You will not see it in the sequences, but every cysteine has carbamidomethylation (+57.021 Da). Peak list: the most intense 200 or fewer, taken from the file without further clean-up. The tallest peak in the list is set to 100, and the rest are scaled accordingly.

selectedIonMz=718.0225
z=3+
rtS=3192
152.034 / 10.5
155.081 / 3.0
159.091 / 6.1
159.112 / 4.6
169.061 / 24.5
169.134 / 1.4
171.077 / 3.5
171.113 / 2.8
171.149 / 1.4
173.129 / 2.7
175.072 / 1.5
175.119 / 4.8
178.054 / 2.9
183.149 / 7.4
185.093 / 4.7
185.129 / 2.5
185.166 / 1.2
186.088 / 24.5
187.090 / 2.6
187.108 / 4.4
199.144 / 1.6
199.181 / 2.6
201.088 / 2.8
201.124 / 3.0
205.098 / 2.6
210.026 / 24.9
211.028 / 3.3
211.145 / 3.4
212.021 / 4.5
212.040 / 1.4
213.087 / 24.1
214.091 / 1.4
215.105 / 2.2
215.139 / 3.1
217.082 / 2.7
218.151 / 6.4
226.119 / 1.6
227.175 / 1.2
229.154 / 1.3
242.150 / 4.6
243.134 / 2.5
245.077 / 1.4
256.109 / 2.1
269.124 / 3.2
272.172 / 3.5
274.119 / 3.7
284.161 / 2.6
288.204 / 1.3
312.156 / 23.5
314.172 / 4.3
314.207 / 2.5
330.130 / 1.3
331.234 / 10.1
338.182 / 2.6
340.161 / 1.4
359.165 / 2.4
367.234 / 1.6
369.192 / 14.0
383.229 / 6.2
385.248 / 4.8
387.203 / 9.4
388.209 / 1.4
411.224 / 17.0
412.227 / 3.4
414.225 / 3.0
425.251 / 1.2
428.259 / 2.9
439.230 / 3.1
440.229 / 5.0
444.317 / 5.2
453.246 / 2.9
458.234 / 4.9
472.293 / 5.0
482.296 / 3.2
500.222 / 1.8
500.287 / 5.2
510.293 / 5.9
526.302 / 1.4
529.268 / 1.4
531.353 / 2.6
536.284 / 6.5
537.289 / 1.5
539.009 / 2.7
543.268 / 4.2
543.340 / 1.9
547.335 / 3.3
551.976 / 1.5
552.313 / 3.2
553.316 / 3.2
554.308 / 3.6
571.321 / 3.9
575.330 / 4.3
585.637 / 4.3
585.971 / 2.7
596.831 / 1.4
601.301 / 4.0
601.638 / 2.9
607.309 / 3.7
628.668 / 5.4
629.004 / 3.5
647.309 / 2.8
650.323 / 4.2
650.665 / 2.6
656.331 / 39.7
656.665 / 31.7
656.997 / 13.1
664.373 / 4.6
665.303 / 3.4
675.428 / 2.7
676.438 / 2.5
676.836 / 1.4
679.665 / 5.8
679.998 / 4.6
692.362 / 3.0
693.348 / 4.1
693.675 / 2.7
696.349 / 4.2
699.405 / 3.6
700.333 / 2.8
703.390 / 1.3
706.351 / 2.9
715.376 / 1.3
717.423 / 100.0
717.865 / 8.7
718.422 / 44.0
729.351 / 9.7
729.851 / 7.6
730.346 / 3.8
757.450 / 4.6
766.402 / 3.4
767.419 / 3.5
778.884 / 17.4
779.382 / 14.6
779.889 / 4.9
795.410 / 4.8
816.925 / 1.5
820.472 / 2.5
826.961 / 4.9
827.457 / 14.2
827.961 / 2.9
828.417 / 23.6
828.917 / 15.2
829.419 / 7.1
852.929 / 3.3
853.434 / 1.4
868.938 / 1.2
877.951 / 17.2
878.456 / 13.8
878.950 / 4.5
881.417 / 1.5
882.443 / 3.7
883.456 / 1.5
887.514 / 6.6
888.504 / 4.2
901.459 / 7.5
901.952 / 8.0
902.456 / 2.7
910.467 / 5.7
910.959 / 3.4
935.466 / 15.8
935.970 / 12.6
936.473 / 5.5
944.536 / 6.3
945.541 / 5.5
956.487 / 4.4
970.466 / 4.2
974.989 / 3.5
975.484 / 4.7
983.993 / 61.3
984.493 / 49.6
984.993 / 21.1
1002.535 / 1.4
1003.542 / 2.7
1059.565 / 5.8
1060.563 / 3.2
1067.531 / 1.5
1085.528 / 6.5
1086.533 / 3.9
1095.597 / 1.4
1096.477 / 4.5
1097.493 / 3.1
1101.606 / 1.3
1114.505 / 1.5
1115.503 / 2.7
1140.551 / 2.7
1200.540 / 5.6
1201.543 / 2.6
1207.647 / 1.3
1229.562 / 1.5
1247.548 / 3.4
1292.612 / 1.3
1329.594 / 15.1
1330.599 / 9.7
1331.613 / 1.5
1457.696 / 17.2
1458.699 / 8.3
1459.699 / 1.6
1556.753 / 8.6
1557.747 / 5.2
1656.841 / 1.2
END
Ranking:
1. GQPDVVVKEDEEYKRVDF - 99%
PTMs: none; Theoretical neutral mass: 2151.0484 Da; Precursor mass error: -1.3 ppm; From protein: Acetyl-CoA acetyltransferase, mitochondrial (ACAT1, P24752); Position in protein: 244-261; Species: Homo sapiens; Measured neutral mass: 2151.046 Da
Interpreted peaks: 169.06 is b2-NH3, 186.09 is b2, 187.09 is b2 13C, 312.16 is PDV internal, 314.17 is DVV internal, 411.22 is PDVV internal, 412.23 is PDVV internal 13C, 414.23 is y6 2+, 510.29 is PDVVV internal, 536.28 is y4, 537.29 is y4 13C, 543.27 is y8 2+, 547.34 is YKRV internal, 656.33 is y16 3+, 656.67 is y16 3+ 13C, 657.00 is y16 3+ 13C2, 664.37 is y5, 665.30 is y10 2+, 729.35 is y11 2+, 729.85 is y11 2+ 13C, 730.35 is y11 2+ 13C2, 778.88 is y12 2+, 779.38 is y12 2+ 13C, 779.89 is y12 2+ 13C2, 828.42 is y13 2+, 828.92 is y13 2+ 13C, 829.42 is y13 2+ 13C2, 868.94 is y14-H2O 2+, 877.95 is y14 2+, 878.46 is y14 2+ 13C, 878.95 is y14 2+ 13C2, 935.47 is y15 2+, 935.97 is y15 2+ 13C, 936.47 is y15 2+ 13C2, 956.49 is y7, 974.99 is y16-H2O 2+, 975.48 is y16-NH3 2+, 983.99 is y16 2+, 984.49 is y16 2+ 13C, 984.99 is y16 2+ 13C2, 1067.53 is b10, 1085.53 is y8, 1086.53 is y8 13C, 1329.59 is y10, 1330.60 is y10 13C, 1331.61 is y10 13C2, 1457.70 is y11, 1458.70 is y11 13C, 1459.70 is y11 13C2, 1556.75 is y12, 1557.75 is y12 13C

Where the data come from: The sample was obtained from Homo sapiens. Fragmentation was carried out by HCD.